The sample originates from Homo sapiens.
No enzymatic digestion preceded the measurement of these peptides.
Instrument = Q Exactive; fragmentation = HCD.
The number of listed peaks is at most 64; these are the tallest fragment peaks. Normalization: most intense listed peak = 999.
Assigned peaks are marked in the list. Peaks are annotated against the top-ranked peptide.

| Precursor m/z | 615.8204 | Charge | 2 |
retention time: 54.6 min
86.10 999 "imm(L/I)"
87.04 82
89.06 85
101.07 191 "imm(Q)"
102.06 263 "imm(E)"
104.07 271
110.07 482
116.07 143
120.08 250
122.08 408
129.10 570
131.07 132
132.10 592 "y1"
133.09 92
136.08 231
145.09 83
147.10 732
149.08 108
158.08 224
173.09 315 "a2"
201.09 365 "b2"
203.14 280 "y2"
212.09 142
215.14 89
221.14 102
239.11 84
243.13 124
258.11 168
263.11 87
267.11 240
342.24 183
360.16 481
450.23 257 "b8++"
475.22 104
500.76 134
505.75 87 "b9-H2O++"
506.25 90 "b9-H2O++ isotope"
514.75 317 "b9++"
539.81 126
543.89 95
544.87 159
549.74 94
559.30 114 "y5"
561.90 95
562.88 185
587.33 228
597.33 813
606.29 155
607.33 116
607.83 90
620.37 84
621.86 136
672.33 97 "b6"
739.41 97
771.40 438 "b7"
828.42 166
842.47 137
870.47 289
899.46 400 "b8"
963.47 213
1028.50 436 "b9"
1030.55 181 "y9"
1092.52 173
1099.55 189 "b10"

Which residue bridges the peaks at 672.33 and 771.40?
A residue mass of 99.07, that of valine (V), matches the observed gap of 99.07.

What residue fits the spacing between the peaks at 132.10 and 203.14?
They sit 71.04 apart, and that matches alanine (A) (residue mass 71.04).

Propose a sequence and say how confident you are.
AESERVVQEAL (99%)

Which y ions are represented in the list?
y1, y2, y5 and y9.